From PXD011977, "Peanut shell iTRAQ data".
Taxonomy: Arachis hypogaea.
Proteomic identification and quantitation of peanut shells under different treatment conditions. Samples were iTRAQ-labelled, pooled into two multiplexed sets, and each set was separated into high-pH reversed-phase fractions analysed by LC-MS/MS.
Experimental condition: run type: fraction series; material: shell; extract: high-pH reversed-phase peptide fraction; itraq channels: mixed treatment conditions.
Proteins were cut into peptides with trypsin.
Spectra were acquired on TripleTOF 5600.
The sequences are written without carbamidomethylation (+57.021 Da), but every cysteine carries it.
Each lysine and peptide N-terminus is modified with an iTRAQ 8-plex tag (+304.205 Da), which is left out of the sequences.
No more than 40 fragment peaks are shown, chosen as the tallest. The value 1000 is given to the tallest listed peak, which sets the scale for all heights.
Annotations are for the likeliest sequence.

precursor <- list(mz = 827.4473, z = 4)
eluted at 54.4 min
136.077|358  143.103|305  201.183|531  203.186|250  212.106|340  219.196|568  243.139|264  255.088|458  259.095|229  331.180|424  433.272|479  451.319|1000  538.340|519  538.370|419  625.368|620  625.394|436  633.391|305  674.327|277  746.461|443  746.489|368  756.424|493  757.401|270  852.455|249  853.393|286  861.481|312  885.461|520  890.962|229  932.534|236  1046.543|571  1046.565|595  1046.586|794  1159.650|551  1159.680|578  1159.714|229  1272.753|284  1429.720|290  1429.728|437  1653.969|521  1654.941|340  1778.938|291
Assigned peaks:
451.32 → y1 +K
538.34 → y2 +S
625.39 → y3 +S
756.42 → y4 +M
885.46 → y5 +E
1429.73 → y11
433.27 → b1 +Q
633.39 → b3 +SL
746.46 → b4 +I
932.53 → b6 +N[+0.9840]A
1046.59 → b8 +GG
1159.65 → b9 +I
1272.75 → b10 +I
Candidate: QSLIN[+0.9840]AGGIIEQSFLPGGFSVEMSSK isolated at M+1, probability 0.85
Chemical formula: C133[13C]14H237N35[15N]2O46S
Neutral mass: 3305.760 Da (M+1 peak)